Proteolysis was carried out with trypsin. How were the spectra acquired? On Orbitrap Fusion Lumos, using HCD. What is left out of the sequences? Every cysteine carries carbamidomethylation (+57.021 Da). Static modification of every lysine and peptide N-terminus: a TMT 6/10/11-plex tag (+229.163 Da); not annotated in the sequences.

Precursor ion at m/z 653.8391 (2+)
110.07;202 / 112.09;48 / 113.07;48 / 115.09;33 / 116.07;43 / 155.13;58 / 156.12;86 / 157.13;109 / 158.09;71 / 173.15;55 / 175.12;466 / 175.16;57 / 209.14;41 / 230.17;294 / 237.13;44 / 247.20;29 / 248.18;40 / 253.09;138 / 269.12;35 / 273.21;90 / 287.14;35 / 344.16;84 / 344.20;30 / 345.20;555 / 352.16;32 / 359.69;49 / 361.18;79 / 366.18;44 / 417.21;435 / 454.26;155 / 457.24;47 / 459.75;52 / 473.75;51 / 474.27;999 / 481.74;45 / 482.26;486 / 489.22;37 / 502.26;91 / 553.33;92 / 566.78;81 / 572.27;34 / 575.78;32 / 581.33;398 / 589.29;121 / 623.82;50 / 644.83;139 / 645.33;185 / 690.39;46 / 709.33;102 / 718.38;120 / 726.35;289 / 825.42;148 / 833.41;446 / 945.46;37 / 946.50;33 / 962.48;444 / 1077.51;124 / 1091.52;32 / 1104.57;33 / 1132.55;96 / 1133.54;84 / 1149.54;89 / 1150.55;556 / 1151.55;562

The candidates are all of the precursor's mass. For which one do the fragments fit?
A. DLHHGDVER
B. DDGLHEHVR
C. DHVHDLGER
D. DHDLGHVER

Choice C, DHVHDLGER.

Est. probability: 99%
Labelled peaks: imm. H = 110.07, imm. R-NH3 = 112.09, y1-NH3 = 158.09, y1 = 175.12, int HV-CO = 209.14, intact tag = 230.17, int HV = 237.13, int HD = 253.09, y2-NH3 = 287.14, y3-NH3 = 344.16, b1 = 345.20, int VHD = 352.16, b4(2+) = 359.69, y3 = 361.18, int HDL = 366.18, b5(2+) = 417.21, a2 = 454.26, y4-NH3 = 457.24, b6(2+) = 473.75, y4 = 474.27, y8(2+) = 481.74, b2 = 482.26, int HVHD = 489.22, b7(2+) = 502.26, a3 = 553.33, b8(2+) = 566.78, y5-NH3 = 572.27, b3 = 581.33, y5 = 589.29, parent-H2O(2+) = 644.83, parent-NH3(2+) = 645.33, a4 = 690.39, y6-NH3 = 709.33, b4 = 718.38, y6 = 726.35, y7 = 825.42, b5 = 833.41, y8-NH3 = 945.46, b6 = 946.50, y8 = 962.48, a8 = 1104.57, b8 = 1132.55